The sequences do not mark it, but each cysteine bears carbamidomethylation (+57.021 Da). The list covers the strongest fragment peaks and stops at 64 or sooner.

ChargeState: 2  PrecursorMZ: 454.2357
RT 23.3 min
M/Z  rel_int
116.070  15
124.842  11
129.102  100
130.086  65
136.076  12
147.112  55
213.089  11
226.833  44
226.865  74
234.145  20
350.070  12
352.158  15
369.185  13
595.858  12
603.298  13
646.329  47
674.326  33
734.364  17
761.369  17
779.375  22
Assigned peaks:
ion	m/z
y1	147.112
y2	234.145
b2	213.089
b3	369.185
b5	603.298
b6	674.326
b7	761.369
y1-H2O	129.102
y1-NH3	130.086
b3-NH3	352.158
a6	646.329
Top candidate: PDRFSASK 99%
Modifications: none | Monoisotopic mass: 906.4559 Da | Share of listed intensity explained: 64% | Backbone bonds with an ion: 5 of 7 | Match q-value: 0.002 | Protein: Immmunoglobulin lambda light chain variable region (IGL, A0A0A1E567) | Position in protein: 80-87 | Species: Equus caballus | Measured neutral mass: 906.457 Da | Cleavage: one end was not made by the enzyme | Order not fixed by the main ion series: P1-D2, F4-S5

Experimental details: Sampled organism(s): Equus caballus. The sample: health: non-pregnant; time: day 14 post-ovulation. enzyme=trypsin. For these spectra the fragmentation method was HCD.